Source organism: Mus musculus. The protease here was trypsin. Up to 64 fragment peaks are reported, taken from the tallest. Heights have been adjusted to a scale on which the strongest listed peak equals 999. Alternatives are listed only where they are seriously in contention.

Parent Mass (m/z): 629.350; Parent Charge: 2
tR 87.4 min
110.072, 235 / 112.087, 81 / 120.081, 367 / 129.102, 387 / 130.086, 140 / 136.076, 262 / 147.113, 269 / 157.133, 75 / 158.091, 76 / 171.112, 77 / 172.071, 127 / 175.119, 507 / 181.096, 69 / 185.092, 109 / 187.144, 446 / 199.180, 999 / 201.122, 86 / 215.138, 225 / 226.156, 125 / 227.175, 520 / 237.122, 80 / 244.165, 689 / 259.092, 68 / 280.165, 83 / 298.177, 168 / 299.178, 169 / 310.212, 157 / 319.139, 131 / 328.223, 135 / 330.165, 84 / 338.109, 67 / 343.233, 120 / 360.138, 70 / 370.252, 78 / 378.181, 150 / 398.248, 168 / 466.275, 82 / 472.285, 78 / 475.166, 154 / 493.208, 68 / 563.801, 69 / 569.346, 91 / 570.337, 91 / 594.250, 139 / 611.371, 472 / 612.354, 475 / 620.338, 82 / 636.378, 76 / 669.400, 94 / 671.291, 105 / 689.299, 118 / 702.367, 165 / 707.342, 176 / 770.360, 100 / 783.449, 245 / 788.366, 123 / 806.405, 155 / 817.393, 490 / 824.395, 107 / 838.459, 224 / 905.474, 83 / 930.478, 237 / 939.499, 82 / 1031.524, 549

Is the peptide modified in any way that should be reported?
None to report.

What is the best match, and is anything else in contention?
LLTLDTEEVPK
Probability correct: 0.99
Close rivals: none close

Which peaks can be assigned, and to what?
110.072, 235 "unassigned" / 112.087, 81 "unassigned" / 120.081, 367 "unassigned" / 129.102, 387 "y1-H2O" / 130.086, 140 "y1-NH3" / 136.076, 262 "unassigned" / 147.113, 269 "y1" / 157.133, 75 "unassigned" / 158.091, 76 "unassigned" / 171.112, 77 "unassigned" / 172.071, 127 "unassigned" / 175.119, 507 "unassigned" / 181.096, 69 "unassigned" / 185.092, 109 "unassigned" / 187.144, 446 "unassigned" / 199.180, 999 "a2" / 201.122, 86 "unassigned" / 215.138, 225 "unassigned" / 226.156, 125 "y2-H2O" / 227.175, 520 "b2" / 237.122, 80 "unassigned" / 244.165, 689 "y2" / 259.092, 68 "unassigned" / 280.165, 83 "unassigned" / 298.177, 168 "unassigned" / 299.178, 169 "unassigned" / 310.212, 157 "b3-H2O" / 319.139, 131 "unassigned" / 328.223, 135 "b3" / 330.165, 84 "TLD internal" / 338.109, 67 "unassigned" / 343.233, 120 "y3" / 360.138, 70 "TEE internal" / 370.252, 78 "unassigned" / 378.181, 150 "unassigned" / 398.248, 168 "unassigned" / 466.275, 82 "unassigned" / 472.285, 78 "unassigned" / 475.166, 154 "DTEE internal" / 493.208, 68 "unassigned" / 563.801, 69 "y10-H2O++" / 569.346, 91 "unassigned" / 570.337, 91 "unassigned" / 594.250, 139 "unassigned" / 611.371, 472 "unassigned" / 612.354, 475 "unassigned" / 620.338, 82 "unassigned" / 636.378, 76 "unassigned" / 669.400, 94 "unassigned" / 671.291, 105 "unassigned" / 689.299, 118 "unassigned" / 702.367, 165 "y6" / 707.342, 176 "unassigned" / 770.360, 100 "unassigned" / 783.449, 245 "unassigned" / 788.366, 123 "unassigned" / 806.405, 155 "unassigned" / 817.393, 490 "y7" / 824.395, 107 "unassigned" / 838.459, 224 "unassigned" / 905.474, 83 "unassigned" / 930.478, 237 "y8" / 939.499, 82 "unassigned" / 1031.524, 549 "y9"